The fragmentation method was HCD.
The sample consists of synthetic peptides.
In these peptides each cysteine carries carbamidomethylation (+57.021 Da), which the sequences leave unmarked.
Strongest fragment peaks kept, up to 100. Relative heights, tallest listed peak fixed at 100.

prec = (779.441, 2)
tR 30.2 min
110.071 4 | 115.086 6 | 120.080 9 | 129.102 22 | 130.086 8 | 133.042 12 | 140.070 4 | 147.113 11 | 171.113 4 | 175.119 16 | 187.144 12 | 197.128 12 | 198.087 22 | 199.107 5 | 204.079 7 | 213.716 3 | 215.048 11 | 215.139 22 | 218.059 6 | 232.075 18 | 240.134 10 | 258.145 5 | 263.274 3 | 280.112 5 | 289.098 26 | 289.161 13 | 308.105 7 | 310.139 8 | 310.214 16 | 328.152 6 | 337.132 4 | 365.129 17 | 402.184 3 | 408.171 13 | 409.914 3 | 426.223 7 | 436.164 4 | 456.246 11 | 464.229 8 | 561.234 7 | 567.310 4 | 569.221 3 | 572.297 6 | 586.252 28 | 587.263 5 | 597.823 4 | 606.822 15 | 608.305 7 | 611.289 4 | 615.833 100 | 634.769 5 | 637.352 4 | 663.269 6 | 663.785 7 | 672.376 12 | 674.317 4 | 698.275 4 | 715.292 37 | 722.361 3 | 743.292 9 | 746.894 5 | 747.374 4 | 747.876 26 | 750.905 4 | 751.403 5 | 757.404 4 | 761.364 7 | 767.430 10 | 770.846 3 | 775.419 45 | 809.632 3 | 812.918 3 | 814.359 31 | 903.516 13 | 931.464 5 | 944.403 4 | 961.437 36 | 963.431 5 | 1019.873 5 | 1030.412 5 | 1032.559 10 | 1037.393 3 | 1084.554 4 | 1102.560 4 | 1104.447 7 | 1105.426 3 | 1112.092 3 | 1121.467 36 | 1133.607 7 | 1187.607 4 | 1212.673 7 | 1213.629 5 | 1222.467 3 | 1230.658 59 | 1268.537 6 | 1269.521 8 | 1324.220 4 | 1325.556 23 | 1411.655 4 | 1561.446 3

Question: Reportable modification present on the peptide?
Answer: No modifications to list.

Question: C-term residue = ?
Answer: Lysine (K)

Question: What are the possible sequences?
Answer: LTIPTEKPTISTEK [99%]

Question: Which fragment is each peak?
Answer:
- y(1)-H2O, 129.102
- y(1)-NH3, 130.086
- y(1), 147.113
- a(2), 187.144
- b(2)-H2O, 197.128
- b(2), 215.139
- y(2)-H2O, 258.145
- internal-PTE-H2O, 310.139
- b(3)-H2O, 310.214
- internal-PTE, 328.152
- internal-PTEK, 456.246
- y(10) 2+, 567.310
- y(11) 2+, 615.833
- b(6)-H2O, 637.352
- y(12) 2+, 672.376
- y(7)-H2O, 757.404
- y(7), 775.419
- y(8), 903.516
- y(9), 1032.559
- y(10), 1133.607
- y(11)-NH3, 1213.629
- y(11), 1230.658

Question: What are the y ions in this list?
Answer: y1, y7, y8, y9, y10, y11 and y12.